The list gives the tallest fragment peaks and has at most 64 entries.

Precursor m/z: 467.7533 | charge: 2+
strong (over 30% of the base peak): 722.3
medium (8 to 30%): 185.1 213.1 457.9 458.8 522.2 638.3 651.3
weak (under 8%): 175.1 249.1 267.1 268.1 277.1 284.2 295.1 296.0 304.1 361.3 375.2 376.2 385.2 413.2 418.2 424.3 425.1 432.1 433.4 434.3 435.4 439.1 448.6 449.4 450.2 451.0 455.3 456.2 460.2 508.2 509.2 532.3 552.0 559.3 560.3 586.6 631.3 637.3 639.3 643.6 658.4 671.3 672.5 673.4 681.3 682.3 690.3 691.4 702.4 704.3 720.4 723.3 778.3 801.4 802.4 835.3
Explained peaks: y2 at 304.1; y3 at 375.2; y4 at 522.2; y5 at 651.3; y6 at 722.3; y7 at 835.3; y7++ at 418.2; b2 at 213.1; b3 at 284.2; b4 at 413.2; b5 at 560.3; y6-H2O at 704.3; a2 at 185.1; a5 at 532.3; y3 iso1 at 376.2; y6 iso1 at 723.3
Possible identities:
1. VLAEFAER (confident, 99%)
PTMs: none
Elemental formula: C42H67N11O13
Monoisotopic mass: 933.4920 Da
Precursor mass error: +0.1 ppm
Explained intensity: 57%
Cleavages seen: 6 of 7
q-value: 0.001
Order taken from the database: E7-R8

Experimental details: The protein sample was treated with trypsin for digestion. How were the spectra acquired? On LTQ Orbitrap Velos, using CID. Fragment tolerance: 0.5 m/z.